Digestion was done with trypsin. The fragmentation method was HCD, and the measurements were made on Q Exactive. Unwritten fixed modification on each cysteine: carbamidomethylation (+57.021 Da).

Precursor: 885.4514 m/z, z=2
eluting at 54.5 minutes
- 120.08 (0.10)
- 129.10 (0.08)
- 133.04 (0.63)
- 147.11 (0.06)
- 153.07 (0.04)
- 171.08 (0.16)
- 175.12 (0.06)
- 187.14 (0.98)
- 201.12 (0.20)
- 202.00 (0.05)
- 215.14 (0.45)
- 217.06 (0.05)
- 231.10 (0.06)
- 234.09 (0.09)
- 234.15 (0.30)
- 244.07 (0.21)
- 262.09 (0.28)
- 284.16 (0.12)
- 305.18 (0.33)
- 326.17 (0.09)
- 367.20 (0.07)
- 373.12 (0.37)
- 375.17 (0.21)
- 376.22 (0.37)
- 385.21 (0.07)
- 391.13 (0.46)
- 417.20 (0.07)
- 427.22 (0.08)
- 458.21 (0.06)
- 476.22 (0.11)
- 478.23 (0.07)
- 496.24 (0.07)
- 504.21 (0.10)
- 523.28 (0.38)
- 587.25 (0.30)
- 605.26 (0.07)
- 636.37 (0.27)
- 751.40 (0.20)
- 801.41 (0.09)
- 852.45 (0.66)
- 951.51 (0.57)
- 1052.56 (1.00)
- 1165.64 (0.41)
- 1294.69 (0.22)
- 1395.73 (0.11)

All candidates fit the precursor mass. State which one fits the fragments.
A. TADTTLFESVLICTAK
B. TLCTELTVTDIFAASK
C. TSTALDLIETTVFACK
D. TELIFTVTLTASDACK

Candidate B, TLCTELTVTDIFAASK. How many b and y ions does each candidate match? 1 for A, 17 for B, 2 for C and 2 for D.

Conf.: 99%
Marked peaks: 147.11 = y(1), 234.15 = y(2), 305.18 = y(3), 376.22 = y(4), 523.28 = y(5), 636.37 = y(6), 751.40 = y(7), 852.45 = y(8), 951.51 = y(9), 1052.56 = y(10), 1165.64 = y(11), 1294.69 = y(12), 1395.73 = y(13), 215.14 = b(2), 375.17 = b(3), 476.22 = b(4), 605.26 = b(5), 129.10 = y(1)-18, 458.21 = b(4)-18, 587.25 = b(5)-18, 187.14 = a(2), 201.12 = int. TV, 231.10 = int. TE, 234.09 = int. CT-28, 244.07 = int. CT-18, 262.09 = int. CT, 373.12 = int. CTE-18, 391.13 = int. CTE, 417.20 = int. TVTD, 504.21 = int. LCTE, 120.08 = imm F, 133.04 = imm C(cam)